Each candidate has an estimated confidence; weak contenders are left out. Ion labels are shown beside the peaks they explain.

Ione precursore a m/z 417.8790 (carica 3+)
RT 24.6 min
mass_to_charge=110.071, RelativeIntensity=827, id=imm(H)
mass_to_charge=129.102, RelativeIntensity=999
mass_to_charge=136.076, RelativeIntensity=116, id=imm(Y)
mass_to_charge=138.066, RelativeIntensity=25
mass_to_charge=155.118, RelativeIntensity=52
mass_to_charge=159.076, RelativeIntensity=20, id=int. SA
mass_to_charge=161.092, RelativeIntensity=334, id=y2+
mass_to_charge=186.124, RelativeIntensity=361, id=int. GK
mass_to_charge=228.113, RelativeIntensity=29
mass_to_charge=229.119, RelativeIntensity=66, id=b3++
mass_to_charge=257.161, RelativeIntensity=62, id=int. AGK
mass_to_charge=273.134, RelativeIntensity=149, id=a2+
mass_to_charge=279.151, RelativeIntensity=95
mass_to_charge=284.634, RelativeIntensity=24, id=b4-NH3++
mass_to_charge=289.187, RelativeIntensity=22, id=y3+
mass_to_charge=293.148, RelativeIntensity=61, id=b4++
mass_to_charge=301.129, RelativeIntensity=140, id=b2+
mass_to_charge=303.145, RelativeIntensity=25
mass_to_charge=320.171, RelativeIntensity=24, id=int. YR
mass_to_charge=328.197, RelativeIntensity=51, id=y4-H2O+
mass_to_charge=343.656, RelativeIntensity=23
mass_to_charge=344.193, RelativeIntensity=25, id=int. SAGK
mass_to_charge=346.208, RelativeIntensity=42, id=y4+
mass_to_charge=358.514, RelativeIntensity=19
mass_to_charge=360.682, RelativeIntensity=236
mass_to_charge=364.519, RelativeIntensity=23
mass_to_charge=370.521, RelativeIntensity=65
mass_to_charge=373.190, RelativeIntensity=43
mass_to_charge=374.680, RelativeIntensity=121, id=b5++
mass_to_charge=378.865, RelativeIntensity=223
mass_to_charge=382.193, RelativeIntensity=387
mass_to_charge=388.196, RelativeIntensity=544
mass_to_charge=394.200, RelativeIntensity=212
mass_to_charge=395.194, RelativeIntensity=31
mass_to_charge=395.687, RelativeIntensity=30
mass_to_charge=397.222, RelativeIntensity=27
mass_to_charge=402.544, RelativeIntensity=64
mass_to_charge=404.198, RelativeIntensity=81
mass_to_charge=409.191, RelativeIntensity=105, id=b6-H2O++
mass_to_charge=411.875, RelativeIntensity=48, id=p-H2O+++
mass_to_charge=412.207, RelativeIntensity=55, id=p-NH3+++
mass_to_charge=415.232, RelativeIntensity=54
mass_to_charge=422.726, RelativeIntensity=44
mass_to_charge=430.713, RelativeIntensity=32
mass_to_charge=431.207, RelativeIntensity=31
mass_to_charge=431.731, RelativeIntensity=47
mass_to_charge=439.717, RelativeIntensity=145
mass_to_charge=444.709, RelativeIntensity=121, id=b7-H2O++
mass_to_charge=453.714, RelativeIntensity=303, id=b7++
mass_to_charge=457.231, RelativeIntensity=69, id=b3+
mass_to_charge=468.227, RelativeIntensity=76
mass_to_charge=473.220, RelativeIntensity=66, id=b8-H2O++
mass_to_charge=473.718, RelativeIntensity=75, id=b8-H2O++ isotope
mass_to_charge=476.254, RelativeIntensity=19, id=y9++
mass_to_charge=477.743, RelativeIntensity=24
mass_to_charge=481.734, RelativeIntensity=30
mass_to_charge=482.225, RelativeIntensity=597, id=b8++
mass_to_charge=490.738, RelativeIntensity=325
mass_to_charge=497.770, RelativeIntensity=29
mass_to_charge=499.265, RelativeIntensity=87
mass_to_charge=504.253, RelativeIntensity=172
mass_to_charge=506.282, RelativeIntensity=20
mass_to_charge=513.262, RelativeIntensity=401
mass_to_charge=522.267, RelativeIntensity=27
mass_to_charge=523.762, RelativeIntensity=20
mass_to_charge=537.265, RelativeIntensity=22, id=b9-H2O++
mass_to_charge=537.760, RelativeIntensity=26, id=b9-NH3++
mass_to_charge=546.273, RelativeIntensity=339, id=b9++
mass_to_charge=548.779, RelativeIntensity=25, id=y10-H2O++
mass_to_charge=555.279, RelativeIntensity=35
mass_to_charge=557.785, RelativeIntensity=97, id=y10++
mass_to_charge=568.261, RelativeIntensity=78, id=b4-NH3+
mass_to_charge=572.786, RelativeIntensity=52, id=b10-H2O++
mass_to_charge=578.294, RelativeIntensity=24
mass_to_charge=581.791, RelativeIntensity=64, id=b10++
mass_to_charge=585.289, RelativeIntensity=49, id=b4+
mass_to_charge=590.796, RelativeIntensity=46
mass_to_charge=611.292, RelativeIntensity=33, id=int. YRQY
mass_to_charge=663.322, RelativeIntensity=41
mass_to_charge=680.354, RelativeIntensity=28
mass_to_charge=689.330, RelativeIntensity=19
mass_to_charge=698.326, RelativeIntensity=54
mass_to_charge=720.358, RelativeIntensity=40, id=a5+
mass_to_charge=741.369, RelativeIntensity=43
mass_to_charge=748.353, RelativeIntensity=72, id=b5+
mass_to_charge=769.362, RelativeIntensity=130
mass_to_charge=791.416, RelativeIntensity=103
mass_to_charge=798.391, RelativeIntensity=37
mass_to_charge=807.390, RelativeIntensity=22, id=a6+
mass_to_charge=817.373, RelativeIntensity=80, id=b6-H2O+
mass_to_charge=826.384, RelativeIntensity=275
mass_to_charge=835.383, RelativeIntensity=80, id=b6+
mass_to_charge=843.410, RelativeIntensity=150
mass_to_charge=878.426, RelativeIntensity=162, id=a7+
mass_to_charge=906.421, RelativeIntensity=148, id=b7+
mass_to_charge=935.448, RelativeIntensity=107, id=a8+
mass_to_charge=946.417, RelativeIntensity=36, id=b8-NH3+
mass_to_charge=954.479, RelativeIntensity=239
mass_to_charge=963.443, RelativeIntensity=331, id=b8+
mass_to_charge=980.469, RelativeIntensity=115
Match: HYRQYSAGKAA (prob. 0.99)
Modifications: none
Molecular formula: C55H82N18O16
Share of listed intensity explained: 48%
Bond coverage: 10 of 10
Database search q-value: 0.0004
Protein: Carbamoyl-phosphate synthase [ammonia], mitochondrial (CPS1, P31327)
Residues: 1490-1500
Protein's organism: Homo sapiens

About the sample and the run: Source species: Homo sapiens. Digestion protocol: none (no protease). Peptides were fragmented with HCD and the spectra were recorded on Orbitrap Fusion Lumos.